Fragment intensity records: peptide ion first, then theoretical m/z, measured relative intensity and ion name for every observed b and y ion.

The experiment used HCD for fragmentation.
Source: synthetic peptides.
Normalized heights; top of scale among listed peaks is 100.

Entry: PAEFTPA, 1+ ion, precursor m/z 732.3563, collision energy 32
- 298.140 100 (b3+)
- 546.256 49 (b5+)
- 445.208 48 (b4+)
- 187.108 43 (y2+)
- 169.097 36 (b2+)
- 288.155 21 (y3+)

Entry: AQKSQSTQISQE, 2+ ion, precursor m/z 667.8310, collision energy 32
- 363.151 100 (y3+)
- 859.427 77 (b8+)
- 276.119 72 (y2+)
- 972.511 66 (b9+)
- 200.103 61 (b2+)
- 430.217 41 (b8++)
- 543.289 38 (b5+)
- 1135.559 30 (y10+)
- 1059.543 25 (b10+)
- 476.235 23 (y4+)
- 731.368 21 (b7+)
- 415.230 20 (b4+)
- 630.321 20 (b6+)
- 148.060 18 (y1+)
- 530.275 16 (b10++)
- 328.198 13 (b3+)
- 486.759 13 (b9++)
- 604.294 11 (y5+)
- 594.304 7 (b11++)
- 705.341 7 (y6+)
- 792.373 7 (y7+)
- 366.188 5 (b7++)
- 568.283 5 (y10++)
- 920.432 5 (y8+)
- 1007.464 5 (y9+)
- 1187.601 3 (b11+)

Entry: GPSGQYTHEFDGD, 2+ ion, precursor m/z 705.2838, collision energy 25
- 610.254 100 (b11++)
- 1255.486 42 (y11+)
- 983.374 40 (y8+)
- 1168.454 31 (y10+)
- 155.081 29 (b2+)
- 242.114 29 (b3+)
- 638.765 28 (b12++)
- 820.311 27 (y7+)
- 1104.474 27 (b10+)
- 719.263 24 (y6+)
- 306.093 23 (y3+)
- 676.773 23 (y12++)
- 191.066 19 (y2+)
- 957.406 19 (b9+)
- 453.162 16 (y4+)
- 582.204 16 (y5+)
- 552.741 13 (b10++)
- 828.363 13 (b8+)
- 479.207 12 (b9++)
- 427.194 11 (b5+)
- 299.135 9 (b4+)
- 691.305 8 (b7+)
- 134.045 7 (y1+)

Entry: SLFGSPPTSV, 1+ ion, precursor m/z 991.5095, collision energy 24
- 500.271 100 (y5+)
- 791.393 6 (y8+)
- 874.430 6 (b9+)
- 587.304 5 (y6+)
- 644.325 4 (y7+)
- 787.398 4 (b8+)
- 589.298 3 (b6+)
- 492.245 1 (b5+)

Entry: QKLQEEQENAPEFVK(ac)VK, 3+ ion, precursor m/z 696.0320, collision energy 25
- 888.519 100 (y7+)
- 444.763 80 (y7++)
- 599.789 30 (b10++)
- 1198.570 15 (b10+)
- 564.270 14 (b9++)
- 662.424 11 (y5+)
- 791.466 9 (y6+)
- 959.556 9 (y8+)
- 480.282 8 (y8++)
- 1073.599 8 (y9+)
- 416.287 6 (y3+)
- 507.249 5 (b8++)
- 515.355 5 (y4+)
- 147.113 3 (y1+)
- 756.389 3 (b6+)
- 1013.490 3 (b8+)
- 1127.533 3 (b9+)
- 1202.642 3 (y10+)
- 246.181 2 (y2+)
- 370.245 2 (b3+)
- 442.727 2 (b7++)
- 627.346 2 (b5+)
- 665.854 2 (y11++)
- 884.447 2 (b7+)
- 601.824 1 (y10++)
- 648.315 1 (b11++)
- 712.836 1 (b12++)
- 786.370 1 (b13++)
- 915.468 1 (y15++)
- 920.957 1 (b15++)
- 970.492 1 (b16++)

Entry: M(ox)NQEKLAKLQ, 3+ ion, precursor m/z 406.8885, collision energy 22
- 459.293 100 (y4+)
- 536.311 83 (y9++)
- 572.377 57 (y5+)
- 479.290 34 (y8++)
- 286.692 31 (y5++)
- 147.076 20 (y1+)
- 350.739 20 (y6++)
- 388.255 20 (y3+)
- 519.187 20 (b4+)
- 415.261 17 (y7++)
- 260.160 11 (y2+)
- 647.282 11 (b5+)
- 262.086 9 (b2+)
- 390.144 9 (b3+)
- 324.145 6 (b5++)
- 230.150 3 (y4++)

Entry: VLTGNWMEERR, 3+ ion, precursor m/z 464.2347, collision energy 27
- 589.772 100 (y9++)
- 646.314 26 (y10++)
- 539.248 10 (y8++)
- 213.160 6 (b2+)
- 175.119 2 (y1+)
- 331.220 2 (y2+)
- 510.738 1 (y7++)

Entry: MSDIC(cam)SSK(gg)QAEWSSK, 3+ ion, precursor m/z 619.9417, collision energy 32
- 707.336 100 (y6+)
- 321.177 78 (y3+)
- 507.256 78 (y4+)
- 835.394 73 (y7+)
- 334.107 55 (b3+)
- 636.299 54 (y5+)
- 1251.596 54 (y10+)
- 706.317 52 (y11++)
- 234.145 45 (y2+)
- 147.113 37 (y1+)
- 1164.564 34 (y9+)
- 219.080 30 (b2+)
- 863.889 26 (y14++)
- 1077.532 24 (y8+)
- 1411.627 23 (y11+)
- 539.270 13 (y8++)
- 762.859 11 (y12++)
- 820.373 10 (y13++)
- 582.786 9 (y9++)
- 626.302 7 (y10++)
- 447.191 6 (b4+)

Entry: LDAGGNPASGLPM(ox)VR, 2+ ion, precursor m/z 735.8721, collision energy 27
- 943.503 100 (y9+)
- 518.276 38 (y4+)
- 775.413 24 (y7+)
- 528.241 23 (b6+)
- 688.381 23 (y6+)
- 472.255 20 (y9++)
- 846.450 10 (y8+)
- 621.817 9 (y13++)
- 229.118 7 (b2+)
- 953.469 6 (b11+)
- 631.360 5 (y5+)
- 1057.546 5 (y10+)
- 1114.567 5 (y11+)
- 1171.589 5 (y12+)
- 696.331 4 (b8+)
- 175.119 3 (y1+)
- 300.155 3 (b3+)
- 357.177 3 (b4+)
- 414.198 3 (b5+)
- 783.363 3 (b9+)
- 274.187 2 (y2+)
- 586.298 2 (y12++)
- 840.385 2 (b10+)
- 625.294 1 (b7+)
- 1242.626 1 (y13+)

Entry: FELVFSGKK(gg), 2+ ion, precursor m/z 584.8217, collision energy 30
- 680.373 100 (y5+)
- 277.118 91 (b2+)
- 779.441 48 (y6+)
- 390.202 46 (b3+)
- 892.525 35 (y7+)
- 533.304 32 (y4+)
- 446.272 17 (y3+)
- 261.156 12 (y1+)
- 389.251 6 (y2+)
- 489.271 5 (b4+)
- 1021.568 3 (y8+)

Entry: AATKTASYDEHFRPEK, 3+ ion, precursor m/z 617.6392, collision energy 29
- 740.347 100 (y12++)
- 804.394 38 (y13++)
- 471.743 31 (y7++)
- 689.823 31 (y11++)
- 676.378 24 (y5+)
- 854.918 24 (y14++)
- 147.113 17 (y1+)
- 407.222 17 (y6++)
- 373.208 14 (y3+)
- 588.270 14 (b11++)
- 654.304 14 (y10++)
- 143.081 10 (b2+)
- 473.272 10 (b5+)
- 813.437 10 (y6+)
- 244.129 7 (b3+)
- 739.855 7 (b13++)
- 852.902 7 (b15++)
- 909.431 7 (b9+)
- 942.479 7 (y7+)
- 1038.474 7 (b10+)
- 1057.506 7 (y8+)
- 610.788 3 (y9++)